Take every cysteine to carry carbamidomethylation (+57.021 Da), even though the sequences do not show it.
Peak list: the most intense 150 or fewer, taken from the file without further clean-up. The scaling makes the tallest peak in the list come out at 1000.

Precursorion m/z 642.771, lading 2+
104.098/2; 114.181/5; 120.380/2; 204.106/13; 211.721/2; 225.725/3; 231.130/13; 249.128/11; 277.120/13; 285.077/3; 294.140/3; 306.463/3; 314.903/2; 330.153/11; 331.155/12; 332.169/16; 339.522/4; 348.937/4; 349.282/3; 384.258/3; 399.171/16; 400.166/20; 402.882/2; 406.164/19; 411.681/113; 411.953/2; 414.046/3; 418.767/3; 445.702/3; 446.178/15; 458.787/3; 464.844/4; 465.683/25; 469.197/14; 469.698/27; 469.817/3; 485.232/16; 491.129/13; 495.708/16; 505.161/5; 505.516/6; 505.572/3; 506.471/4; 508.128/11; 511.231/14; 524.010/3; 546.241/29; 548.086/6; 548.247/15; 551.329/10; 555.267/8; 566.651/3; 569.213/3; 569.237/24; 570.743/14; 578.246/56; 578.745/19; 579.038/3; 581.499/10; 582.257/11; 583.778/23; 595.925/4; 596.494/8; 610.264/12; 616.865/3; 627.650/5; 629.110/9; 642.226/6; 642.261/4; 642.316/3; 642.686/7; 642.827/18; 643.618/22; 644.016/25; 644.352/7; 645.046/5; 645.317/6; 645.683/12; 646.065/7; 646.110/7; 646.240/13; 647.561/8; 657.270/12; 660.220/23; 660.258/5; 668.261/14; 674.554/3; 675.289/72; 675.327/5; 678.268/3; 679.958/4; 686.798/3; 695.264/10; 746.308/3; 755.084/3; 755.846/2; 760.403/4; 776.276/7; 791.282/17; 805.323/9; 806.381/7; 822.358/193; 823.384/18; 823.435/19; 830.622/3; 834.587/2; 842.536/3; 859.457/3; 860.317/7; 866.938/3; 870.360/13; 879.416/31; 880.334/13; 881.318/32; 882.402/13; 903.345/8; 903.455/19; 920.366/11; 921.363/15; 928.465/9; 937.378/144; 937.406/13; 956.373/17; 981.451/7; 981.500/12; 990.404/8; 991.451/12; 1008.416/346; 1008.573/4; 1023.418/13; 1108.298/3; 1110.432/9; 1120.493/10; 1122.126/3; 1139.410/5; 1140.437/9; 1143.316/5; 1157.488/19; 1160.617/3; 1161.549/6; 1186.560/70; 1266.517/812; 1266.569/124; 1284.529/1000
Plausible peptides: {"EFADFEY[+79.9663]RK": 0.99}
Modifications: phosphorylation on Y7
Calculated mass: 1283.5224 Da
Matched intensity: 50%
Protein: Protein LSM14 homolog A (LSM14A, Q8ND56)
Residues: 449-457
Stretches of unproven order: Y7-K9
Identified fragments: 249.128 -> a2, 277.120 -> b2, 411.681 -> y5++, 469.197 -> y6++, 495.708 -> y7-H2O++, 546.241 -> y3, 569.237 -> y8-H2O++, 578.246 -> y8++, 578.745 -> y8++ isotope, 657.270 -> y4-H2O, 675.289 -> y4, 805.323 -> y5-NH3, 822.358 -> y5, 920.366 -> y6-NH3, 937.378 -> y6, 990.404 -> y7-H2O, 1008.416 -> y7, 1284.529 -> precursor

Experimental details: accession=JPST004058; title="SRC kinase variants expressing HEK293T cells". Material from Homo sapiens was analysed. The sample: strain: HEK293T; material: cell lysate; extract: TiO2 phosphopeptide enrichment. Protein cleavage by trypsin.